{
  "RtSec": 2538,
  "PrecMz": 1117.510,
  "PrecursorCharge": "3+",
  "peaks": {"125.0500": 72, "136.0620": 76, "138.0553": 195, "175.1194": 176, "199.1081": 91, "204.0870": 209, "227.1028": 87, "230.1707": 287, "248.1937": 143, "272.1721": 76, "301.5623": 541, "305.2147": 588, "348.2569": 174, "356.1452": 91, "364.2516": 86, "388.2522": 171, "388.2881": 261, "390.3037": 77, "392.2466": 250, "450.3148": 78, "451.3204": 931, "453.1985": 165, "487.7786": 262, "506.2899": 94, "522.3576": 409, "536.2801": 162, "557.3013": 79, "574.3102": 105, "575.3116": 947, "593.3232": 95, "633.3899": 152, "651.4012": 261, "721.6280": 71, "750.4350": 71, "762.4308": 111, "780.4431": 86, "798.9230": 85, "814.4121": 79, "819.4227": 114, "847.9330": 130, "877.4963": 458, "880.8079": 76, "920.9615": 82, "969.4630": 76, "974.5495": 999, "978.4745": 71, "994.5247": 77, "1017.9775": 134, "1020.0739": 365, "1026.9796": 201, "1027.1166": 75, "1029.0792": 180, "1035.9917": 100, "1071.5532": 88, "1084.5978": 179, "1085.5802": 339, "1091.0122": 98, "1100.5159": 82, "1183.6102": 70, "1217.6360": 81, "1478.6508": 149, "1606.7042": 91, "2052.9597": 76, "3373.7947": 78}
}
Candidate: (tmtpro)-SNS(ph)PENRVPTQQS(ph)EDDQPPEEAK(tmtpro), 60% or (tmtpro)-SNS(ph)PENRVPT(ph)QQSEDDQPPEEAK(tmtpro), 35%
Localization is not certain.
Protein match: 480-kDa ankyrinG (Ank3, W6PPR4) | Species: Mus musculus
Assigned peaks, assuming the first: y6 = 974.5495, b3-H3PO4 = 575.3116, y1 = 451.3204, tag ion = 305.2147, y5 = 877.4963, y2 = 522.3576, y7-NH3 = 1085.5802, y6++ = 487.7786, y3 = 651.4012, b1 = 392.2466, y7-H2O = 1084.5978, int PPEE = 453.1985, b7-H3PO4++ = 536.2801, y3-H2O = 633.3899, y4-H2O = 762.4308, b2 = 506.2899, int PEE = 356.1452, int PT = 199.1081, b7-H3PO4 = 1071.5532, int PE = 227.1028, y4 = 780.4431, a1 = 364.2516, y8 = 1217.6360

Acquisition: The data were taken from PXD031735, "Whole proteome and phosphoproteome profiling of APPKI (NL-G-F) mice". Organism of origin: Mus musculus. Experimental condition: material: brain. Proteins were digested with trypsin. Spectra were recorded on Q Exactive HF using HCD fragmentation.